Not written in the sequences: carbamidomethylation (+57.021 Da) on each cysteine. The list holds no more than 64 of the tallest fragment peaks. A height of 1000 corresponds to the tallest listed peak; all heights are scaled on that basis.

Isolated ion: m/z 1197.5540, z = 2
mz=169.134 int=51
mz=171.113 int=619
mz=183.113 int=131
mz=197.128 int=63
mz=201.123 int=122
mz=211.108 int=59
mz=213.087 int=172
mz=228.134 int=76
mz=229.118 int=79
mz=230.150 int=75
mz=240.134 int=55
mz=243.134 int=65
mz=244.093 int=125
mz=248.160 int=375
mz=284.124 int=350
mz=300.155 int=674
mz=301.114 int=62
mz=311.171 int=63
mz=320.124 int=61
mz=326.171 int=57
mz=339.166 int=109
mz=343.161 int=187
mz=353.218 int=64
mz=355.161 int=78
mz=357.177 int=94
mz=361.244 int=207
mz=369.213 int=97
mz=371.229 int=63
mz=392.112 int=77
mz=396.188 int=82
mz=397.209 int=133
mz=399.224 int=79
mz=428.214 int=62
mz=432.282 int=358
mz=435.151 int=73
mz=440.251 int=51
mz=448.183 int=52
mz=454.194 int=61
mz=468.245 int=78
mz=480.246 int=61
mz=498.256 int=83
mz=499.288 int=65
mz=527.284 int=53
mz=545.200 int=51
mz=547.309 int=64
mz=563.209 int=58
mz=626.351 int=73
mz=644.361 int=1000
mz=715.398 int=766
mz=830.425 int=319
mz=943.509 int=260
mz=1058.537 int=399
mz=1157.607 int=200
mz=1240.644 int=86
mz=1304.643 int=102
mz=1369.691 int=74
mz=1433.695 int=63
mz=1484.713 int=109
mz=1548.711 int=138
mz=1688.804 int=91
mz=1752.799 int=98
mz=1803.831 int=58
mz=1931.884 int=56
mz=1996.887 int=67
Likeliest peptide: GLEVGADGFDEM[+15.9949]VDLDAPDALTK (confidence 0.99)
Error: -0.4 ppm; Intensity explained: 86%; Precursor neutral mass: 2393.093 Da; Residues the ladder does not order: G1-L2, G5-A6, G8-F9, T22-K23
Identified fragments:
| m/z | ion |
|---|---|
| 171.113 | b2 |
| 201.123 | internal-EV-CO |
| 211.108 | internal-EV-H2O |
| 213.087 | internal-PD |
| 228.134 | internal-VGA |
| 229.118 | internal-EV |
| 230.150 | y2-H2O |
| 243.134 | internal-LE |
| 244.093 | internal-GAD |
| 248.160 | y2 |
| 284.124 | internal-DAP |
| 300.155 | b3 |
| 301.114 | internal-GADG |
| 320.124 | internal-DGF |
| 343.161 | internal-VGAD |
| 355.161 | internal-APDA |
| 357.177 | internal-EVGA |
| 361.244 | y3 |
| 371.229 | a4 |
| 392.112 | internal-DEM[+15.9949] |
| 397.209 | internal-LDAP |
| 399.224 | b4 |
| 432.282 | y4 |
| 435.151 | internal-DGFD |
| 498.256 | internal-PDALT |
| 499.288 | a6 |
| 527.284 | b6 |
| 547.309 | y5 |
| 626.351 | y6-H2O |
| 644.361 | y6 |
| 715.398 | y7 |
| 830.425 | y8 |
| 943.509 | y9 |
| 1058.537 | y10 |
| 1157.607 | y11 |
| 1240.644 | y12-CH4SO |
| 1304.643 | y12 |
| 1369.691 | y13-CH4SO |
| 1433.695 | y13 |
| 1484.713 | y14-CH4SO |
| 1548.711 | y14 |
| 1688.804 | y16-CH4SO |
| 1752.799 | y16 |
| 1803.831 | y17-CH4SO |
| 1931.884 | y19-CH4SO |

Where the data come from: Source organism: Aliivibrio salmonicida LFI1238. Recorded for this sample: strain: LFI1238; medium: minimal medium with 1% beta-chitin as sole carbon source; time: mid-exponential phase. Proteins were subjected to digestion with trypsin. Spectra were recorded on Q Exactive using HCD fragmentation.